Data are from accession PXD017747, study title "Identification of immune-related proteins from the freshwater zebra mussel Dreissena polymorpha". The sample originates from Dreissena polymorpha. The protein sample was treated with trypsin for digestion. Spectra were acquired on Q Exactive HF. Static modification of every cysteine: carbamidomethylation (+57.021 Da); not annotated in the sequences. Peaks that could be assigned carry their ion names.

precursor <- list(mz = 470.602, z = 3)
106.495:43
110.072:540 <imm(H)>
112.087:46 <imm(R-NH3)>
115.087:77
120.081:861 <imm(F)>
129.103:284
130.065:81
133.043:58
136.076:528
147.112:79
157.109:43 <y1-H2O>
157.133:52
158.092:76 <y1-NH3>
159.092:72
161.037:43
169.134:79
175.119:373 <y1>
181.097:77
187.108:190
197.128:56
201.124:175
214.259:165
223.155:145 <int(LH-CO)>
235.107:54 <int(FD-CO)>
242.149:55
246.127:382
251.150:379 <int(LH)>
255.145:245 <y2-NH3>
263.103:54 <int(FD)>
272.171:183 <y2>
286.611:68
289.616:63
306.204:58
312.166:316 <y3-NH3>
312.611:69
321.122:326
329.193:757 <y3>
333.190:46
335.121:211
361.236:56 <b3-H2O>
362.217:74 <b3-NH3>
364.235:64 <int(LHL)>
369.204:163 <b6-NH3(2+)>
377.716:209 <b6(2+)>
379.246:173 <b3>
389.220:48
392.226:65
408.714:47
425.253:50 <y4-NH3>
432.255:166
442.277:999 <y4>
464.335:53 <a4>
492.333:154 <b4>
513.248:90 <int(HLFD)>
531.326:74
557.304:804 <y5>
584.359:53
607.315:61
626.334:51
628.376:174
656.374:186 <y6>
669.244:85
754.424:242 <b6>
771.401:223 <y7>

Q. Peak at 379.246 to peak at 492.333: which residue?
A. Delta = 113.087; match: leucine or isoleucine (L/I) (residue mass 113.084).

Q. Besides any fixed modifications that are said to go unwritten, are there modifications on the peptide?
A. No, none to report.

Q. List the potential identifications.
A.
#1 KLHLFDVDLGPR (confidence 99%)

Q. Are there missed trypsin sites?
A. 1, located after K1.

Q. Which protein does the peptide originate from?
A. omega-amidase (DPMN_085894, A0A9D3YHU6), residues 115 to 126 (other genes whose proteins hold it: 1).

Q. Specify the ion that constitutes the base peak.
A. Ion y4 is the peak at m/z 442.277: the last 4 residues (LGPR), charge 1+.